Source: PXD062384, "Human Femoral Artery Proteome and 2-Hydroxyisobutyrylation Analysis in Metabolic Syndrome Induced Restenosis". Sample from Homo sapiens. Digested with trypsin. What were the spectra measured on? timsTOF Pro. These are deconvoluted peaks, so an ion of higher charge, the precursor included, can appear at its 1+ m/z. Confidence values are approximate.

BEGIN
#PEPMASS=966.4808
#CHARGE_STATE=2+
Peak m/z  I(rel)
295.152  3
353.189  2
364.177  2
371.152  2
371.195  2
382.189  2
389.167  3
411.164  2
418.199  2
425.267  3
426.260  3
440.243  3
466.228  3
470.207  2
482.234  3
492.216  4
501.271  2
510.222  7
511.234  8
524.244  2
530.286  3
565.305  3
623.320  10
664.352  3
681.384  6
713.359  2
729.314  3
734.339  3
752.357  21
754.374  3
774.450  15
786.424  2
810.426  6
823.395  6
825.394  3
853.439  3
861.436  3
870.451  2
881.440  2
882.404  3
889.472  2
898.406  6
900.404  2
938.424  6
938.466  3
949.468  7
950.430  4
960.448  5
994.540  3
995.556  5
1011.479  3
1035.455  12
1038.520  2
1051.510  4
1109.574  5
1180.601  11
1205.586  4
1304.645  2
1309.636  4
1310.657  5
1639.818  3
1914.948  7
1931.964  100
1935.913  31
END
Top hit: GHVSELEADLAEQQHLR - confident, 99%
PTMs: none
Calculated monoisotopic mass: 1930.9497 Da
Precursor mass error: -1.4 ppm
Matched intensity: 52%
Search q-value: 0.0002
Protein match: Huntingtin-interacting protein 1 (HIP1, O00291)
Position in protein: 407-423
Species: Homo sapiens
Peak identities: {"1931.964": "precursor", "752.357": "b7", "1180.601": "y10", "623.320": "b6", "510.222": "b5", "681.384": "y5", "810.426": "y6", "823.395": "b8", "938.424": "b9", "1109.574": "y9", "492.216": "b5-H2O", "1051.510": "b10", "1309.636": "y11", "482.234": "a5", "734.339": "b7-H2O", "425.267": "y3", "664.352": "y5-NH3", "994.540": "y8", "371.195": "int ADLA"}